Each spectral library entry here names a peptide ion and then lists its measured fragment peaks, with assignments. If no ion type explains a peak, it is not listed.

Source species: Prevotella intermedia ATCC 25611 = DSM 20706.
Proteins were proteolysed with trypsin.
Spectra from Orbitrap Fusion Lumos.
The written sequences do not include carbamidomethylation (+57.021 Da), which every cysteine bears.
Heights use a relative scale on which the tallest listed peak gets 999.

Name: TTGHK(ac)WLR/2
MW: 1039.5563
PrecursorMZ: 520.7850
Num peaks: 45
86.096 168 immonium L/I
110.071 326 immonium H
112.086 26 immonium R-NH3
126.091 51 immonium K(ac)-NH3
131.081 22 TG-CO internal
141.065 40 TG-H2O internal
158.092 60 y1-NH3
159.076 84 TG internal
167.092 112 GH-CO internal
175.107 383 a2
175.118 456 y1
185.091 116 b2-H2O
195.087 173 GH internal
203.102 198 b2
242.113 76 b3-H2O
278.124 32 TGH-H2O internal
288.203 181 y2
296.135 24 TGH internal
308.171 53 HK(ac) internal
329.198 23 K(ac)W-CO internal
357.191 49 K(ac)W internal
365.193 104 GHK(ac) internal
369.188 101 a4
379.171 24 b4-H2O
391.227 804 y5 2+
397.182 82 b4
419.737 742 y6 2+
457.255 25 y3-NH3
461.256 94 y7-H2O 2+
466.241 32 TGHK(ac) internal
470.261 490 y7 2+
474.282 501 y3
511.780 210 precursor-H2O 2+
567.289 95 b5
627.359 20 y4-NH3
644.387 920 y4
725.370 20 a6
735.357 22 b6-H2O
753.366 52 b6
781.446 235 y5
821.439 40 y6-NH3
838.467 999 y6
848.442 29 b7-H2O
866.451 44 b7
939.515 82 y7
Est. probability: 0.90

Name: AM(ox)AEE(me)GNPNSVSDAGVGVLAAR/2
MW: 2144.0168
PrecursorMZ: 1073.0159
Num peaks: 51
155.081 22 b2-CH4SO
158.092 17 y1-NH3
175.119 117 y1
201.087 38 AE internal
212.102 60 NP internal
219.079 199 b2
226.118 37 b3-CH4SO
229.129 20 y2-NH3
246.156 45 y2
281.125 28 PNS-H2O internal
290.117 144 b3
299.135 39 PNS internal
315.130 48 E(me)GN internal
317.193 75 y3
330.111 17 M(ox)AE-H2O internal
344.145 72 AEE(me) internal
348.122 47 M(ox)AE internal
355.161 38 b4-CH4SO
391.164 32 a4
398.203 25 PNSV internal
401.147 24 b4-H2O
419.159 119 b4
430.278 109 y4
498.221 28 b5-CH4SO
529.346 17 y5
534.221 19 a5
555.240 32 b6-CH4SO
562.220 23 b5
586.367 178 y6
619.238 30 b6
669.284 37 b7-CH4SO
706.876 33 y15 2+
716.260 51 b7-NH3
733.282 52 b7
742.457 138 y8
813.494 413 y9
928.518 74 y10
997.543 23 y11-H2O
1015.552 380 y11
1114.620 121 y12
1201.653 198 y13
1298.665 30 y14-NH3
1315.694 75 y14
1394.737 68 y15-H2O
1395.732 109 y15-NH3
1412.748 999 y15
1526.790 63 y16
1527.794 68 y16 13C
1566.789 30 y17-NH3
1583.814 181 y17
1726.867 69 y18
Est. probability: 0.90